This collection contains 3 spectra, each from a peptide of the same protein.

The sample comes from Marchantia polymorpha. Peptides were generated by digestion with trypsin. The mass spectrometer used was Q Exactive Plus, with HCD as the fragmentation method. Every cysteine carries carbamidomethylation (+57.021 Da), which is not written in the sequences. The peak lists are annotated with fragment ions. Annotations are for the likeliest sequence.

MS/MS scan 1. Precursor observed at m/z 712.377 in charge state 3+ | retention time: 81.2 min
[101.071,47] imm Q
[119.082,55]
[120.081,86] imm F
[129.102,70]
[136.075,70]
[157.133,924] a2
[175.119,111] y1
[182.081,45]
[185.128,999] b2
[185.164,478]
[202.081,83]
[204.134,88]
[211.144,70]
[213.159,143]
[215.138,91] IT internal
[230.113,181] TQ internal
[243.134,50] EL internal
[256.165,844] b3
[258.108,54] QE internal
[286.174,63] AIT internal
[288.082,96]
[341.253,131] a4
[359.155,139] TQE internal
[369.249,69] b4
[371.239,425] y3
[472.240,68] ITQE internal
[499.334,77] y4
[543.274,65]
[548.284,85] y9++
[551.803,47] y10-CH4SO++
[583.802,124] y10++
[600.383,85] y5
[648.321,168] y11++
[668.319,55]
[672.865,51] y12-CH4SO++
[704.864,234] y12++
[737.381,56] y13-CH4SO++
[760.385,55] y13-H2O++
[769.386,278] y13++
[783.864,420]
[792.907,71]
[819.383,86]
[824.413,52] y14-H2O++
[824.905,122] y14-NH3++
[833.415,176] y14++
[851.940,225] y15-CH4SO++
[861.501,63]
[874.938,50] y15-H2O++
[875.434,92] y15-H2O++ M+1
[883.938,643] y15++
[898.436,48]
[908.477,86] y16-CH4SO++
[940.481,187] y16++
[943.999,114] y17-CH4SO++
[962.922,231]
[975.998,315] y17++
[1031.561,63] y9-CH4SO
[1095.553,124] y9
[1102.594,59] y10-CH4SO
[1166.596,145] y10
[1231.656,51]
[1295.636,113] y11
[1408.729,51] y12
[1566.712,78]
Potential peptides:
* ALAITQELEASM[+15.9949]NFTKPVR (confidence 99%)

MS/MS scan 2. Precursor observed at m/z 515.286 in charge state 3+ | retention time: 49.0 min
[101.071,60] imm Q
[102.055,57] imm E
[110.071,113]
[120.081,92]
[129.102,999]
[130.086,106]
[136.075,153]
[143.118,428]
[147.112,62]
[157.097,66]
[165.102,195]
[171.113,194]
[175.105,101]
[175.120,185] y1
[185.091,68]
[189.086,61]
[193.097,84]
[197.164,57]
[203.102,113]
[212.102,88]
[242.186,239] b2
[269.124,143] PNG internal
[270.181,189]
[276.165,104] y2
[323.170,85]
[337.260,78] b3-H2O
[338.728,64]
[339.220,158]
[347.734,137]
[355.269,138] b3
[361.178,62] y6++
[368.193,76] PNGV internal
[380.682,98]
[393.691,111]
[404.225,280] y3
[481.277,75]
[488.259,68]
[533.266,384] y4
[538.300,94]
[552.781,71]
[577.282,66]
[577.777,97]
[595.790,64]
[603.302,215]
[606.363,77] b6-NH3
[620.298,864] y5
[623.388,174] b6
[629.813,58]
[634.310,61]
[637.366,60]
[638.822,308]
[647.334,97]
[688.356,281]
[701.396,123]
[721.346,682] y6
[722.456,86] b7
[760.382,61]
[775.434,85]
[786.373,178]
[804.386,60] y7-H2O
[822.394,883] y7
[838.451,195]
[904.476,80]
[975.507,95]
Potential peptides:
* LKLPNGVTTSEQTR (confidence 99%)

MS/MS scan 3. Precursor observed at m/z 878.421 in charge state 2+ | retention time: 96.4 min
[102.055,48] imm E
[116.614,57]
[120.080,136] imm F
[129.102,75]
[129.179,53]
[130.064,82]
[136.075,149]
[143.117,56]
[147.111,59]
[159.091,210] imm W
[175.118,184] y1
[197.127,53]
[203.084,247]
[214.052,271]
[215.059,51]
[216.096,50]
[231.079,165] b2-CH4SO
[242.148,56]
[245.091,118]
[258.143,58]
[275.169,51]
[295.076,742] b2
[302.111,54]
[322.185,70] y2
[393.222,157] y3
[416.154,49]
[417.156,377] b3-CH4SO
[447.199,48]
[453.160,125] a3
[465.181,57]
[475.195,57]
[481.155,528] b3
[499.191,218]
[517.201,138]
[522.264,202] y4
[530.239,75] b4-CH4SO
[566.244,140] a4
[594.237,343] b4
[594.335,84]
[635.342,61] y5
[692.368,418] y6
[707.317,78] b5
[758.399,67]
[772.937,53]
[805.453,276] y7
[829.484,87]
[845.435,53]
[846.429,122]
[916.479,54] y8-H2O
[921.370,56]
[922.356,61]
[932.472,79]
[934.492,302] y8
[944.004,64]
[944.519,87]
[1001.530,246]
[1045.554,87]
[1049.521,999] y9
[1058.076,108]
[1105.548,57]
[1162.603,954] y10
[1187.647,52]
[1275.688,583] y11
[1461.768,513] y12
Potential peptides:
* M[+15.9949]M[+15.9949]WLIDELGIEAFR (confidence 90%)

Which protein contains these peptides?
Ferredoxin--nitrite reductase, chloroplastic (Mp_3g24720, A0AAF6B4F9).

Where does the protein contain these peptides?
LKLPNGVTTSEQTR (172-185), MMWLIDELGIEAFR (372-385), ALAITQELEASMNFTKPVR (519-537).

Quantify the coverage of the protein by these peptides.
47 of its 618 residues (8%).